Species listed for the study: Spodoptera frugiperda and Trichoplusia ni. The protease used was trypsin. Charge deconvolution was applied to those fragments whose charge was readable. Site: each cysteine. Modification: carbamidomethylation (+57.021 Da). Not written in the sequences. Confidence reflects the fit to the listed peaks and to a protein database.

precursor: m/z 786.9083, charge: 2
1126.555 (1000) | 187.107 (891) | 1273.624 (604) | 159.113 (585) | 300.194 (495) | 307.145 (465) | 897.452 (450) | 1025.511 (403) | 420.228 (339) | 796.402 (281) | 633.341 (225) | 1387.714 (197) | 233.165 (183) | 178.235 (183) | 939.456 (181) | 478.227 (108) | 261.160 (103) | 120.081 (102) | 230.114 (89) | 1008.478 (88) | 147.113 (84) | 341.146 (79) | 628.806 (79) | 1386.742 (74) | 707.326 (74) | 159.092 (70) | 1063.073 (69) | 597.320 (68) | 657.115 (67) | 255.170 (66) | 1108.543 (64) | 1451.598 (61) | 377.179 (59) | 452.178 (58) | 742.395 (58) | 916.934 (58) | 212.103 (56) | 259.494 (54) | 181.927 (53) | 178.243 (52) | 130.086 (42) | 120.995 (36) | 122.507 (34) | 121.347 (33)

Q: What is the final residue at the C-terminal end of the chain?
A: The residue is lysine (K).

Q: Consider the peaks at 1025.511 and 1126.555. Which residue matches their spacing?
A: The match is threonine (T): gap 101.044, residue mass 101.048.

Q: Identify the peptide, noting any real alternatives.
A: SVLFTQTYNVLCK
Certainty: almost certain
Not ruled out: none found

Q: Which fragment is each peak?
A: 120.081 (F immonium), 130.086 (y1-17), 147.113 (y1), 159.113 (a2), 187.107 (b2), 212.103 (internal TQ-18), 230.114 (internal TQ), 233.165 (internal LF-28), 261.160 (internal LF), 300.194 (b3), 307.145 (y2), 377.179 (internal FTQ), 420.228 (y3), 478.227 (internal FTQT), 628.806 (y10-17^2), 633.341 (y5), 796.402 (y6), 897.452 (y7), 1008.478 (y8-17), 1025.511 (y8), 1108.543 (y9-18), 1126.555 (y9), 1273.624 (y10)